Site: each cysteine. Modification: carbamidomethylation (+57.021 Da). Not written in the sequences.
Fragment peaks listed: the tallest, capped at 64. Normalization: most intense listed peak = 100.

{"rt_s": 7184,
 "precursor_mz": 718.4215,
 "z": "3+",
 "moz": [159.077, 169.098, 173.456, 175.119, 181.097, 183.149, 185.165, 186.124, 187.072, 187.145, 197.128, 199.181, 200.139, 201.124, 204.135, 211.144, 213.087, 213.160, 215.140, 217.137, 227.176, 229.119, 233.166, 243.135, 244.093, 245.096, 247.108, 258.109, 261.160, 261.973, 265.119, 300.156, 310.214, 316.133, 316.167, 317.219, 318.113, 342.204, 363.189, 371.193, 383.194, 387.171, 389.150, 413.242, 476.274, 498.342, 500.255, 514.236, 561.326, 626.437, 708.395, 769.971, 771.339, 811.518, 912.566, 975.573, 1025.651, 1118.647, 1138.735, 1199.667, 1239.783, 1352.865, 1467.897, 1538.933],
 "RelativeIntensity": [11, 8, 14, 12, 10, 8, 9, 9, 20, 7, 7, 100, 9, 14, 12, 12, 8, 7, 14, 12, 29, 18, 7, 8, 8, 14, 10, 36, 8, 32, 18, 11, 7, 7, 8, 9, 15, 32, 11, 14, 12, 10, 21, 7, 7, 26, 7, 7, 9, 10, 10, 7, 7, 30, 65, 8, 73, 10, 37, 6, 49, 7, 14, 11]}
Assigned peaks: 175.119 [y1 +R], 498.342 [y4 +PLL], 626.437 [y5 +K], 811.518 [y7 +GQ], 912.566 [y8 +T], 1025.651 [y9 +I], 1138.735 [y10 +I], 1239.783 [y11 +T], 1352.865 [y12 +L], 1467.897 [y13 +D], 1538.933 [y14 +A], 769.971 [y14(2+)], 227.176 [b2 +LI], 342.204 [b3 +D], 413.242 [b4 +A], 199.181 [a2], 159.077 [int. TG], 183.149 [int. PL-CO], 187.072 [int. DA], 187.145 [int. LT-CO], 197.128 [int. LT-H2O], 201.124 [int. ID-CO], 211.144 [int. PL], 215.140 [int. LT], 229.119 [int. ID], 258.109 [int. DAA], 300.156 [int. IDA], 318.113 [int. MAD], 371.193 [int. IDAA], 389.150 [int. DAAM]
Proposed peptide: LIDAAMADLTIITGQKPLLR (prob. 0.90)
Elemental formula: C96H169N25O28S; Error: +6.4 ppm; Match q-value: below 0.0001; Protein match: Large ribosomal subunit protein uL5 (rplE, Q8RIG8); Location: 53-72; Species: Fusobacterium nucleatum; Residues whose order the peaks leave open: A5-M6, G14-Q15, P17-L19

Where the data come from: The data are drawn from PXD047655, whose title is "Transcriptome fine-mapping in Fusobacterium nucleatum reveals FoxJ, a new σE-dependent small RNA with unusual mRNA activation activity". Species sampled: Fusobacterium nucleatum subsp. nucleatum ATCC 23726. Sample details: strain: ATCC 23726; material: cells; genome: NZ_CP028109.1. Proteins were digested with trypsin. Instrument: Orbitrap Fusion; fragmentation: HCD.